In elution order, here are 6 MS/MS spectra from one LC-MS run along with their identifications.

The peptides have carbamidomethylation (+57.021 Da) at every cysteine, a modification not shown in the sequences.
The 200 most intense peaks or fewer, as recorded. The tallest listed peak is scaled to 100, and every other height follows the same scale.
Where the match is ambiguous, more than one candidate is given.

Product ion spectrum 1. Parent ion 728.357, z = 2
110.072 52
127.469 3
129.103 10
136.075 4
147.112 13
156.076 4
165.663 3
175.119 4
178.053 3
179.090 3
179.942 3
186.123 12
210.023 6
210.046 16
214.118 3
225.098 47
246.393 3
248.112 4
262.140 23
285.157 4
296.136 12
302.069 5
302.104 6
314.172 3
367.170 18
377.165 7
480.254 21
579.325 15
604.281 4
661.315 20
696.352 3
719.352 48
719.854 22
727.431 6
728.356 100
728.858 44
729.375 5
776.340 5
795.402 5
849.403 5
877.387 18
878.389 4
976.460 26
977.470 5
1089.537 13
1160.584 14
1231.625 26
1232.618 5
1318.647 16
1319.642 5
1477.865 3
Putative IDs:
1. HSAALVTDGGGIDDK | 99%
Fragment ions: [(110.072, "imm H"), (129.103, "y1-H2O"), (147.112, "y1"), (225.098, "b2"), (262.140, "y2"), (285.157, "GGGI internal"), (296.136, "b3"), (367.170, "b4"), (377.165, "y3"), (480.254, "b5"), (579.325, "b6"), (661.315, "y7"), (719.352, "precursor-H2O^2"), (719.854, "precursor-H2O^2 iso1"), (728.356, "precursor^2"), (728.858, "precursor^2 iso1"), (776.340, "y8"), (795.402, "b8"), (877.387, "y9"), (878.389, "y9 iso1"), (976.460, "y10"), (977.470, "y10 iso1"), (1089.537, "y11"), (1160.584, "y12"), (1231.625, "y13"), (1232.618, "y13 iso1"), (1318.647, "y14"), (1319.642, "y14 iso1")]

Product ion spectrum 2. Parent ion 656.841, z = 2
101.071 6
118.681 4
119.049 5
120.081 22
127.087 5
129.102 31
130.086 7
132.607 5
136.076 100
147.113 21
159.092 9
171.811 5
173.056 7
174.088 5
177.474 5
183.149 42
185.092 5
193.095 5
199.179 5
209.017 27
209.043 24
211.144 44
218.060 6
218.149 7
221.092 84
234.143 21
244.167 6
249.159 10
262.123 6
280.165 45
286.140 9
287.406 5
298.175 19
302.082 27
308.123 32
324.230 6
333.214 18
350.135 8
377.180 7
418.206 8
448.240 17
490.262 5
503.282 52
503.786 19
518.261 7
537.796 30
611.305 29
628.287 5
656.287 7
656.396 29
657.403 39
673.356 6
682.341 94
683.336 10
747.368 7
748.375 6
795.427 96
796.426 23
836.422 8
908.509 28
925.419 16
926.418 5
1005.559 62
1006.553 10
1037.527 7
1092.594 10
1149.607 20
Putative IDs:
1. YGSPLIAYDVSK | 99%
Fragment ions: [(129.102, "y1-H2O"), (130.086, "y1-NH3"), (136.076, "imm Y"), (147.113, "y1"), (183.149, "PL-CO internal"), (185.092, "SP internal"), (193.095, "a2"), (211.144, "PL internal"), (221.092, "b2"), (234.143, "y2"), (280.165, "SPL-H2O internal"), (298.175, "SPL internal"), (308.123, "b3"), (324.230, "PLI internal"), (333.214, "y3"), (350.135, "AYD internal"), (448.240, "y4"), (490.262, "a5"), (503.282, "y9^2"), (503.786, "y9^2 iso1"), (518.261, "b5"), (537.796, "y10-H2O^2"), (611.305, "y5"), (673.356, "PLIAYD internal"), (682.341, "y6"), (795.427, "y7"), (796.426, "y7 iso1"), (908.509, "y8"), (1005.559, "y9"), (1006.553, "y9 iso1"), (1092.594, "y10"), (1149.607, "y11")]

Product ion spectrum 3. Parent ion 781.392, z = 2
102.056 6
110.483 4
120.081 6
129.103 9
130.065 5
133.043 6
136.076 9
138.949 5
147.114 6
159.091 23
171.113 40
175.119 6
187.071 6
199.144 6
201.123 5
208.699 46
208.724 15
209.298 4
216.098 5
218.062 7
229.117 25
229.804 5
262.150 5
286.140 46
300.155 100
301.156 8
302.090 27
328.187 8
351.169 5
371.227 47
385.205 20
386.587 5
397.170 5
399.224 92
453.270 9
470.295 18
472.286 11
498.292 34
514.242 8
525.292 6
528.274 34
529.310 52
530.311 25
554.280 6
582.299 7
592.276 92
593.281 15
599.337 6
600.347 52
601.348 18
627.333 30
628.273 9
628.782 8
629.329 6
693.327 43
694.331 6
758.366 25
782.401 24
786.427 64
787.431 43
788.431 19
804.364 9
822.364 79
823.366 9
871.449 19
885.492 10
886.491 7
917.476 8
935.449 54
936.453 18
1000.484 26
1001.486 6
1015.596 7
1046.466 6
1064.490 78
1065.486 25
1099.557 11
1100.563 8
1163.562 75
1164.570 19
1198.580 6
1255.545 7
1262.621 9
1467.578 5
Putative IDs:
1. LGEVVEIETPGGSM(ox)K | 98%
Fragment ions: [(102.056, "imm E"), (129.103, "y1-H2O"), (147.114, "y1"), (171.113, "b2"), (187.071, "GE internal"), (199.144, "VV internal"), (201.123, "EV-CO internal"), (229.117, "EV internal"), (286.140, "GEV internal"), (300.155, "b3"), (301.156, "b3 iso1"), (328.187, "EVV internal"), (371.227, "a4"), (385.205, "GEVV internal"), (399.224, "b4"), (470.295, "a5"), (498.292, "b5"), (528.274, "y6-CH4SO"), (592.276, "y6"), (593.281, "y6 iso1"), (599.337, "a6"), (627.333, "b6"), (629.329, "y7-CH4SO"), (693.327, "y7"), (694.331, "y7 iso1"), (758.366, "y8-CH4SO"), (804.364, "y8-H2O"), (822.364, "y8"), (823.366, "y8 iso1"), (871.449, "y9-CH4SO"), (935.449, "y9"), (936.453, "y9 iso1"), (1064.490, "y10"), (1065.486, "y10 iso1"), (1099.557, "y11-CH4SO"), (1100.563, "y11-CH4SO iso1"), (1163.562, "y11"), (1164.570, "y11 iso1"), (1262.621, "y12")]

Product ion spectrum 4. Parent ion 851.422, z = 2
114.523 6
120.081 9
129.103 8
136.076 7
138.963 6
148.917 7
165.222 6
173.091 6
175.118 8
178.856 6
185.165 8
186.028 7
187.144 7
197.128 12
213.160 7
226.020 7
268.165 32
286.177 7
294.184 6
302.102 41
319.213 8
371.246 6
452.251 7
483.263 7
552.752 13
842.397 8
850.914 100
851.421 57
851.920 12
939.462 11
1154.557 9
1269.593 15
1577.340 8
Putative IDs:
1. LTAFDNTDTSLASAFK | 90%
Fragment ions: [(120.081, "imm F"), (129.103, "y1-H2O"), (187.144, "a2"), (197.128, "b2-H2O"), (268.165, "b3-H2O"), (286.177, "b3"), (294.184, "y2"), (452.251, "y4"), (851.421, "precursor^2"), (851.920, "precursor^2 iso1"), (939.462, "y9"), (1154.557, "y11"), (1269.593, "y12")]

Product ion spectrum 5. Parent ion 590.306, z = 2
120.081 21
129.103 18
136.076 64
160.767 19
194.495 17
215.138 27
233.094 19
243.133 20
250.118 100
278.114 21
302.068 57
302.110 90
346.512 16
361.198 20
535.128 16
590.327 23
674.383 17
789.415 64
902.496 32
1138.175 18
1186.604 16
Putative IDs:
1. NYIDWLEVK | 90%
Fragment ions: [(129.103, "y1-H2O"), (136.076, "imm Y"), (215.138, "LE-CO internal"), (243.133, "LE internal"), (250.118, "a2"), (278.114, "b2"), (674.383, "y5"), (789.415, "y6"), (902.496, "y7")]

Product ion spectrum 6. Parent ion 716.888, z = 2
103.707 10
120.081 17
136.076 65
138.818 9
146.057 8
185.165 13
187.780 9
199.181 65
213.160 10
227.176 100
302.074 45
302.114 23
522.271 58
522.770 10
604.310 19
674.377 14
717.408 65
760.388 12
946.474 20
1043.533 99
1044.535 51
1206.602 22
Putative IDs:
1. ILYPSVDDLLER | 90%
Fragment ions: [(136.076, "imm Y"), (199.181, "a2"), (227.176, "b2"), (522.271, "y9^2"), (522.770, "y9^2 iso1"), (760.388, "y6"), (946.474, "y8"), (1043.533, "y9"), (1044.535, "y9 iso1"), (1206.602, "y10")]

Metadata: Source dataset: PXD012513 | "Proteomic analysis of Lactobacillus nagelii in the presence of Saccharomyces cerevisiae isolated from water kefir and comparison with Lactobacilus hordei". Conditions of this sample: organism: Liquorilactobacillus hordei; strain: TMW 1.1822; material: whole culture cells; treatment: none (single culture); time: 10 hour; medium: water kefir medium. For digestion, trypsin was used. Instrument and fragmentation method: Q Exactive HF, HCD.